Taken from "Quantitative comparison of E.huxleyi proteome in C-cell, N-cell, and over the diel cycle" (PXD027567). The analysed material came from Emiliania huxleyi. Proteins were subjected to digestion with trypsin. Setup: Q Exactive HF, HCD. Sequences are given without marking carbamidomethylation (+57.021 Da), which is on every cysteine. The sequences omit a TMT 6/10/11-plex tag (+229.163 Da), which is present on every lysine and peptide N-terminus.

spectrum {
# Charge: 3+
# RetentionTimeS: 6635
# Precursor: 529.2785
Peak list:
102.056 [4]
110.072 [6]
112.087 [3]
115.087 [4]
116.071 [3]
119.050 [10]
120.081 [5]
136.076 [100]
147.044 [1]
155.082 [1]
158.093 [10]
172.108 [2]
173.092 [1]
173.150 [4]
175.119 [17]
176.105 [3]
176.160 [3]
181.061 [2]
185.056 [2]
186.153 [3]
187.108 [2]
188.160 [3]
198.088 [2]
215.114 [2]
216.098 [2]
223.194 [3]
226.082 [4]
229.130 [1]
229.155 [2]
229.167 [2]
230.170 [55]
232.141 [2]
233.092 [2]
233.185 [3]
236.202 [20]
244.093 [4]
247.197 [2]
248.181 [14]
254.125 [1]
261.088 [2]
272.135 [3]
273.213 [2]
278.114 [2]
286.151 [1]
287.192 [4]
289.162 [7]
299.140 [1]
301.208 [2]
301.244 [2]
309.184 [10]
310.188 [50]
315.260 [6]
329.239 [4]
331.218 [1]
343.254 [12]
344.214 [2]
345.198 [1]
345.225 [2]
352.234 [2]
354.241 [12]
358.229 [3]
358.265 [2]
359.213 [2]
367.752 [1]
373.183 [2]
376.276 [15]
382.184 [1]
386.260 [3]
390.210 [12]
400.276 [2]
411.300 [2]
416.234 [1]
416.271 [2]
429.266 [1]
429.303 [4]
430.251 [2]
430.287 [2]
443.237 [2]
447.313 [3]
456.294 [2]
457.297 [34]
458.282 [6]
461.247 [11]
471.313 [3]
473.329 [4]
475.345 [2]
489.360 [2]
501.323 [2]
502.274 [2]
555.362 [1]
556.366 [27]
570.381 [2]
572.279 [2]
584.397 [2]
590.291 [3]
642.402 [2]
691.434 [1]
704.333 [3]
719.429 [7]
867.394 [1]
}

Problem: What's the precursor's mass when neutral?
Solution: Computed: 1584.814 Da. Method: (m/z − 1.00728) × 3.

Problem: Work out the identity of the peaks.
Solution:
175.12: y1
232.14: y2
289.16: y3
390.21: y4
461.25: y5
590.29: y6
704.33: y7
867.39: y8
343.25: b1
457.30: b2
556.37: b3
719.43: b4
158.09: y1-NH3
215.11: y2-NH3
272.14: y3-NH3
373.18: y4-NH3
443.24: y5-H2O
572.28: y6-H2O
315.26: a1
429.30: a2
691.43: a4
155.08: internal AT-H2O
173.09: internal AT
198.09: internal TGG-H2O
216.10: internal TGG
226.08: internal NE-H2O
244.09: internal NE
278.11: internal YN
102.06: immonium E
112.09: immonium R-NH3
136.08: immonium Y
230.17: whole tag

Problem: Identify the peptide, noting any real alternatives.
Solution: INVYYNEATGGR
Confidence in the match: near certain, 99%

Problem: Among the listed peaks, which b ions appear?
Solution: b1, b2, b3 and b4.

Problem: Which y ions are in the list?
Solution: y1, y2, y3, y4, y5, y6, y7 and y8.

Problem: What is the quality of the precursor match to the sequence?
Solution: Theoretical m/z = 529.2772, thus error = +2.4 ppm.

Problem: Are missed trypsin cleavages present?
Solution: None present.